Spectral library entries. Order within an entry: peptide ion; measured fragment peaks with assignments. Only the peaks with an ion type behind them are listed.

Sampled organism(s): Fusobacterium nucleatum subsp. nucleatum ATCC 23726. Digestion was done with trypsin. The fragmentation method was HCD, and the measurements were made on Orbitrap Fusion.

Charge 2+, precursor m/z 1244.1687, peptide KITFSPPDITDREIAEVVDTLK
1998.050 [0.22] [y18]  1912.020 [0.82] [y17 13C]  1911.013 [0.61] [y17]  1813.954 [0.47] [b16]
1601.881 [0.40] [y14]  1272.723 [0.44] [y11]  1235.670 [0.43] [precursor-NH3(2+)]  1235.169 [0.22] [precursor-H2O(2+)]
1215.630 [0.19] [b11]  1124.089 [0.44] [y20(2+) 13C]  1123.584 [0.27] [y20(2+)]  1115.082 [0.28] [y20-NH3(2+)]
1114.572 [0.19] [b20(2+)]  1105.578 [0.28] [b20-H2O(2+)]  1006.539 [0.19] [b18(2+)]  956.512 [0.57] [y17(2+) 13C]
956.011 [0.44] [y17(2+)]  907.977 [0.32] [b16(2+) 13C]  907.474 [0.26] [b16(2+)]  887.472 [0.22] [b8 13C]
886.469 [0.20] [b8]  674.407 [0.41] [y6]  639.303 [0.29] [internal-PPDITD]  577.337 [0.68] [b5]
575.342 [0.56] [y5]  559.327 [0.51] [b5-H2O]  549.342 [0.71] [a5]  490.304 [0.23] [b4]
476.274 [0.77] [y4]  462.309 [0.38] [a4]  458.263 [0.21] [y4-H2O]  361.246 [1.00] [y3]
343.235 [0.36] [b3]  336.156 [0.33] [internal-TFS]  310.141 [0.22] [internal-PPD]  260.198 [0.56] [y2]
242.187 [0.36] [b2]  214.192 [0.23] [a2]
Est. probability: 0.99

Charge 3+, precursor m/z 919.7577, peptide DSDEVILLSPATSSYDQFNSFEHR
1785.785 [0.22] [y15]  1688.735 [0.15] [y14]  1617.698 [0.27] [y13]  1516.650 [0.48] [y12]
1429.617 [0.45] [y11]  1342.583 [0.36] [y10]  1179.521 [0.54] [y9]  1163.500 [0.08] [y9-NH3 13C]
1162.497 [0.08] [y9-NH3]  1064.493 [0.71] [y8]  1047.469 [0.16] [y8-NH3]  936.914 [0.23] [y16(2+)]
936.435 [0.42] [y7]  893.397 [0.46] [y15(2+)]  884.892 [0.19] [y15-NH3(2+)]  884.393 [0.15] [y15-H2O(2+)]
809.348 [0.19] [y13(2+)]  789.368 [0.44] [y6]  675.322 [0.28] [y5]  659.291 [0.30] [b6]
641.280 [0.10] [b6-H2O]  588.290 [0.18] [y4]  546.206 [0.66] [b5]  528.195 [0.20] [b5-H2O]
518.210 [0.19] [a5]  447.137 [1.00] [b4]  444.210 [0.07] [internal-PATSS]  441.221 [0.20] [y3]
431.178 [0.23] [internal-SDEV]  429.126 [0.26] [b4-H2O]  419.142 [0.20] [a4]  357.178 [0.21] [internal-SPAT]
344.146 [0.38] [internal-DEV]  342.203 [0.11] [internal-EVI]  332.110 [0.25] [internal-SDE]  326.245 [0.09] [internal-VIL]
326.135 [0.09] [internal-DEV-H2O]  318.094 [0.51] [b3]  314.208 [0.09] [internal-LLS]  312.178 [0.54] [y2]
300.083 [0.48] [b3-H2O]  296.197 [0.09] [internal-LLS-H2O]  270.145 [0.25] [internal-PAT]  256.130 [0.21] [internal-SPA]
252.135 [0.16] [internal-PAT-H2O]  245.077 [0.60] [internal-DE]  244.093 [0.07] [internal-DQ]  238.119 [0.13] [internal-SPA-H2O]
229.119 [0.25] [internal-EV]  227.176 [0.61] [internal-IL]  213.160 [0.15] [internal-VI]  211.108 [0.08] [internal-EV-H2O]
203.066 [0.24] [b2]  201.124 [0.31] [internal-LS]  199.181 [0.47] [internal-IL-CO]  185.165 [0.08] [internal-VI-CO]
185.092 [0.21] [internal-SP]  185.056 [0.26] [b2-H2O]  183.113 [0.14] [internal-LS-H2O]  175.119 [0.43] [y1]
175.071 [0.14] [a2]  169.097 [0.30] [internal-PA]  157.097 [0.16] [internal-SP-CO]
Est. probability: 0.99

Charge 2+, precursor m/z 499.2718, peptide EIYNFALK
755.409 [0.20] [y6]  738.383 [0.03] [y6-NH3]  649.299 [0.09] [b5-H2O]  592.346 [0.19] [y5]
575.320 [0.08] [y5-NH3]  502.231 [0.03] [b4-H2O]  496.220 [0.09] [internal-YNFA]  478.303 [0.19] [y4]
446.241 [0.03] [internal-NFAL]  425.183 [0.21] [internal-YNF]  391.198 [0.02] [internal-IYN]  388.188 [0.02] [b3-H2O]
333.156 [0.21] [internal-NFA]  331.235 [0.19] [y3]  260.198 [0.24] [y2]  243.135 [0.03] [b2]
242.187 [0.04] [y2-H2O]  225.124 [0.04] [b2-H2O]  215.139 [0.52] [a2]  147.113 [0.47] [y1]
136.076 [1.00] [imm(Y)]  130.087 [0.18] [y1-NH3]  129.102 [0.26] [y1-H2O]  120.081 [0.11] [imm(F)]
102.055 [0.05] [a1]
Est. probability: 0.99